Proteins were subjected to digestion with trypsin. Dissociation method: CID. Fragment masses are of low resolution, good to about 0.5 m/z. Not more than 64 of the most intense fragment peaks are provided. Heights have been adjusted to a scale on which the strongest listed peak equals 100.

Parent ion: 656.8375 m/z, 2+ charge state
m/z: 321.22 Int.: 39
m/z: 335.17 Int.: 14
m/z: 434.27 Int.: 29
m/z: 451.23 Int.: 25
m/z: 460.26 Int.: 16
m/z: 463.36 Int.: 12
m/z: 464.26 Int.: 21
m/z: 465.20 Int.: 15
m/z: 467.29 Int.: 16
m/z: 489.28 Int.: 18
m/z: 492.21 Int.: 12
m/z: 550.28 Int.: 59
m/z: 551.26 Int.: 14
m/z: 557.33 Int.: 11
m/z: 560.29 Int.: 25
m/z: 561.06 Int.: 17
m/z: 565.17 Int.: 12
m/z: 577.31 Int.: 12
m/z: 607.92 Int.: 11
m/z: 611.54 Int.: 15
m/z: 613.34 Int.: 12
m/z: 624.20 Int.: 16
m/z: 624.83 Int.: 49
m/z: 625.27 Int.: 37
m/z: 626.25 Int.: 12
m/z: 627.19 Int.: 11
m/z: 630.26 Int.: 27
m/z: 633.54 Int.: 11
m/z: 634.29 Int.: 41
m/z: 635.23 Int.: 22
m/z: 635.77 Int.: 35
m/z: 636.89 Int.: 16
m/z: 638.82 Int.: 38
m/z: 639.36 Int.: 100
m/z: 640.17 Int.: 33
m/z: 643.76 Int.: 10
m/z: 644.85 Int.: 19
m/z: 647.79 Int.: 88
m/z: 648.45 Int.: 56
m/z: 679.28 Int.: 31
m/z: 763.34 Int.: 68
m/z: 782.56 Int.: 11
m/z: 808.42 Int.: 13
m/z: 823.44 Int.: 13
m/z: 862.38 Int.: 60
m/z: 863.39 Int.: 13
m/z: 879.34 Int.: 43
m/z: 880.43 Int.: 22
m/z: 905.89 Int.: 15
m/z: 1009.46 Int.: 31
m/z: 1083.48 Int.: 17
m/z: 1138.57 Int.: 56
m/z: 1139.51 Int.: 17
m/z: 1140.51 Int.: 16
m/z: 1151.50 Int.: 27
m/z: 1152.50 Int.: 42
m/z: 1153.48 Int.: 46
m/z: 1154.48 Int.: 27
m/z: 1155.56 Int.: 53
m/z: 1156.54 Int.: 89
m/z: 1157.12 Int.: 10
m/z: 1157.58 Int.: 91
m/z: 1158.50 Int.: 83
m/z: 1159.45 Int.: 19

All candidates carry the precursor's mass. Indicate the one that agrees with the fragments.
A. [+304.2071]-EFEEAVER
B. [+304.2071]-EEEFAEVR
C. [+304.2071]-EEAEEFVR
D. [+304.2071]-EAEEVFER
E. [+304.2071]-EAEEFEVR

Which one? D, [+304.2071]-EAEEVFER.

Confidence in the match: very high, 99%
Matched peaks:
434.27 b1
451.23 y3
550.28 y4
551.26 y4 13C
634.29 b3
635.23 b3 13C
647.79 precursor-18^2
679.28 y5
763.34 b4
808.42 y6
862.38 b5
863.39 b5 13C
879.34 y7
880.43 y7 13C
1009.46 b6
1138.57 b7
1139.51 b7 13C